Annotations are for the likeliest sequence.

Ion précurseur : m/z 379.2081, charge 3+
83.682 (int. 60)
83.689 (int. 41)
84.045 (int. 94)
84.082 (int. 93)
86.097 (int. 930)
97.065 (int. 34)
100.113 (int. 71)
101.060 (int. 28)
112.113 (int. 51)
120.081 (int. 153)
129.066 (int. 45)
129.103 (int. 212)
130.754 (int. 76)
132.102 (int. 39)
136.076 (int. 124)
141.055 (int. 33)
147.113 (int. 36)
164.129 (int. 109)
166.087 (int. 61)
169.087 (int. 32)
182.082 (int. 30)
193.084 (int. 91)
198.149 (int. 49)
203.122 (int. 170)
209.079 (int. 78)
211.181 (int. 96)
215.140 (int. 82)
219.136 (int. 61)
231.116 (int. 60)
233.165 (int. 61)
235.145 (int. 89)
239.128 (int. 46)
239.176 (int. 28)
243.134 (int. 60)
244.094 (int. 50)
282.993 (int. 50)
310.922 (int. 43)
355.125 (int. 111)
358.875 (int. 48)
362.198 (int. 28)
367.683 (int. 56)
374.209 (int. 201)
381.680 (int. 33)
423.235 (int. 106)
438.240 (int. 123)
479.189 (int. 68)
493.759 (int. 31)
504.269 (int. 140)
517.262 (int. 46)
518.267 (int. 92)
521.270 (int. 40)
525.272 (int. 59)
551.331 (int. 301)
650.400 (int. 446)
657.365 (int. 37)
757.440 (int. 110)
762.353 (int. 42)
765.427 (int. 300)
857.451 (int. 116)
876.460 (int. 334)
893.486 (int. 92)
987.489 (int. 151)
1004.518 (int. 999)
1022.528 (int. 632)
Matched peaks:
166.087 y1 +F
423.235 y3 +RT
551.331 y4 +K
650.400 y5 +V
765.427 y6 +D
893.486 y7 +Q
1022.528 y8 +E
243.134 b2 +IE
374.209 y6-H2O²⁺
876.460 y7-NH3
438.240 y7-H2O²⁺
1004.518 y8-H2O
215.140 a2
244.094 internal-QD
84.045 imm E-H2O
84.082 imm K-NH3
86.097 imm L/I
120.081 imm F
Top hit: IEQDVKRTF (confident, 99%)
Monoisotopic mass: 1134.6033 Da | Precursor mass error: -0.7 ppm | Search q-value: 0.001 | Organism: Homo sapiens | Observed mass: 1134.602 Da

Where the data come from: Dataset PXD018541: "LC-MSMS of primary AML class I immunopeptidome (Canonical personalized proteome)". The sample under study is from Homo sapiens. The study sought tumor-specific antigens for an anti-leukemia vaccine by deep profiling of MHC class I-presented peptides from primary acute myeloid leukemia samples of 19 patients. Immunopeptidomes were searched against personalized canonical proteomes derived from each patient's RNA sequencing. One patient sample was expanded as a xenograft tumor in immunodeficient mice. The peptides went into the measurement without being digested by a protease. Which instrument? Q Exactive HF.